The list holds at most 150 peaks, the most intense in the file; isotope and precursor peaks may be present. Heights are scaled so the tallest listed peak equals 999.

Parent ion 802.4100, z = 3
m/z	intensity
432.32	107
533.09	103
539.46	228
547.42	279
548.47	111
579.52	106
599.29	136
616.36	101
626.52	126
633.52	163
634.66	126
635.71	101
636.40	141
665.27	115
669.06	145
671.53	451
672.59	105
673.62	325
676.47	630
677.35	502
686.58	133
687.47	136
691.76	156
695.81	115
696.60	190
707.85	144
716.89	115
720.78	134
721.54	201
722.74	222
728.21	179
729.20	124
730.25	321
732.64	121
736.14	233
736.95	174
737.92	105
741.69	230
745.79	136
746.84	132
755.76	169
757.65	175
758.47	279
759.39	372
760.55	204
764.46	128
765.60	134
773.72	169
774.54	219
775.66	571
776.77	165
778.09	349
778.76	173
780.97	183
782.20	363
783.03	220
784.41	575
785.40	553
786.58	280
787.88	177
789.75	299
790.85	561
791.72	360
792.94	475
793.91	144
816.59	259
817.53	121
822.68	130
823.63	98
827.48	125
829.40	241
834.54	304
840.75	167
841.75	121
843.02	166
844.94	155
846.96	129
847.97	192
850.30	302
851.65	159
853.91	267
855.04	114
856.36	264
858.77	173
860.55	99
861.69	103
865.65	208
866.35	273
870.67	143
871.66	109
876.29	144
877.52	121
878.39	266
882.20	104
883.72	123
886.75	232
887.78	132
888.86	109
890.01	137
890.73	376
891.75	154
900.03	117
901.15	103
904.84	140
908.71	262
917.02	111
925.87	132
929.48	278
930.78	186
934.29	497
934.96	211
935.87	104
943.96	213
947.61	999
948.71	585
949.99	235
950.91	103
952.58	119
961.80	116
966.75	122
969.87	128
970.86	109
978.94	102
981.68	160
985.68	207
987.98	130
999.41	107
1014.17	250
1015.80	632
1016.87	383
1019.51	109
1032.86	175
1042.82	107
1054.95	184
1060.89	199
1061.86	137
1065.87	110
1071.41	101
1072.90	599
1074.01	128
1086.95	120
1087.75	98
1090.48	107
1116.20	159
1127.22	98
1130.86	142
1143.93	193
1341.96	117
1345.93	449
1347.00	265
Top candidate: ALILQSFLEQSDIGDVEDGLSR
Conf.: 99%
Formula: C104H169N27O38; Calculated mass: 2404.2122 Da; Mass error: -1.7 ppm; Share of listed intensity explained: 28%; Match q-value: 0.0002; Neutral mass: 2404.208 Da; Order not shown by the fragments: A1-I3, L4-Q5, S11-D12, G14-D15, D18-L20
Fragment assignments: 947.61 is y9, 1015.80 is b9, 676.47 is y6, 1072.90 is b20^2, 948.71 is y9 M+1, 775.66 is y7, 934.29 is y17^2, 1345.93 is b12, 1016.87 is b9 M+1, 890.73 is y16^2 or y8, 673.62 is b12^2, 730.25 is b13^2, 547.42 is y5, 1347.00 is b12 M+1, 886.75 is b8, 539.46 is b5, 865.65 is b16^2, 1143.93 is b10, 1054.95 is y19^2, 773.72 is b7, 776.77 is y7 M+1, 1116.20 is b21^2, 887.78 is b8 M+1, 626.52 is b6, 548.47 is y5 M+1

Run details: Species of origin: Selaginella moellendorffii. Experimental condition: run type: fraction series; material: green tissue; extract: native protein extract, size exclusion chromatography; fraction: SEC fraction 04. Digestion: trypsin. The instrument was Orbitrap Fusion Lumos. Fragment masses are of low resolution, good to about 0.5 m/z.